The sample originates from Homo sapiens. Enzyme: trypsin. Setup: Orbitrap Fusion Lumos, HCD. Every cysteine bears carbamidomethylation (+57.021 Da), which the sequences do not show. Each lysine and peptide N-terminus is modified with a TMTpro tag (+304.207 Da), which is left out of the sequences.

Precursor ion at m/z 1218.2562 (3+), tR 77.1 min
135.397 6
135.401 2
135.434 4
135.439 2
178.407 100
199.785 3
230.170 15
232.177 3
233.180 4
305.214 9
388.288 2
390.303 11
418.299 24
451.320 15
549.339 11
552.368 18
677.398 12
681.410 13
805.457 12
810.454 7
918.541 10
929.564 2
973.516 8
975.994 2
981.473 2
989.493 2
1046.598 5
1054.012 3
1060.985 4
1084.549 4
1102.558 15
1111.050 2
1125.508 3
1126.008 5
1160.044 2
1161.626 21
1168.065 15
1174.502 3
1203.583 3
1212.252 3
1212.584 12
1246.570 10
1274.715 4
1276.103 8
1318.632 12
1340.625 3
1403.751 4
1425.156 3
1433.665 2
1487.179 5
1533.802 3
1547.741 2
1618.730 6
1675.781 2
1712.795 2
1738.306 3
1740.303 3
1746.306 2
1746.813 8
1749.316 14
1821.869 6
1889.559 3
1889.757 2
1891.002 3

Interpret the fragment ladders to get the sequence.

From precursor m/z 1218.2562 and charge 3+, the neutral mass comes to 3651.747 Da.

Series: y; read from: C-terminus; start: water plus a proton (19.018):
y1 451.320: +432.302 = K(+304.21)
y2 552.368: +101.048 = T
y3 681.410: +129.042 = E
y4 810.454: +129.044 = E
y5 973.516: +163.062 = Y
y6 1102.558: +129.042 = E
y8 1318.632: +216.074 = a gap that may be D + T, or E + S (this step gives no order)
y9 1433.665: +115.033 = D
y11 1675.781: +242.116 = a gap that may be E + L/I, or N + Q (this step gives no order)
MH+ exceeds the last y ion by 1976.97, corresponding to an unread stretch

b series (read from the N-terminus; start 1.007, a proton):
b1 418.299: +417.292 = L/I with the terminal +304.21
b2 549.339: +131.040 = M
b3 677.398: +128.059 = Q
b4 805.457: +128.059 = Q
b5 918.541: +113.084 = L/I
b6 1046.598: +128.057 = Q
b7 1161.626: +115.028 = D
b8 1274.715: +113.089 = L/I
b9 1403.751: +129.036 = E

Across the two ladders, b 1403.751 to the complement of y 1675.781: 574.23 = an unread stretch

Together the steps give LMQQLQDLE[574.23 Da][242.116 Da]D[216.074 Da]EYEETK, with each open stretch written as its mass. I and L are not distinguished.

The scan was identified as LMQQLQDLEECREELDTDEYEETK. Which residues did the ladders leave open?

574.23: EC[+57.0215]RE, 574.217 by calculation
242.116: EL, 242.127 by calculation
216.074: TD, 216.075 by calculation
The peptide's calculated mass is 3651.742 Da.

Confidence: very strong, 99%
Peaks accounted for: b1 418.299 | b7 1161.626 | y2 552.368 | b16^2 1168.065 | y1 451.320 | y6 1102.558 | y3 681.410 | y8 1318.632 | b3 677.398 | b4 805.457 | prec-NH3^3 1212.584 | a1 390.303 | b2 549.339 | y17^2 1246.570 | b5 918.541 | tag ion 305.214 | y5 973.516 | b18^2 1276.103 | y4 810.454 | y15^2+i 1126.008 | b6 1046.598 | y14^2 1060.985 | b8 1274.715 | b9 1403.751 | y6-H2O 1084.549 | b19^2 1340.625 | b14^2 1054.012 | prec-H2O^3 1212.252 | y15^2 1125.508 | b13^2 989.493 | y9 1433.665 | y11 1675.781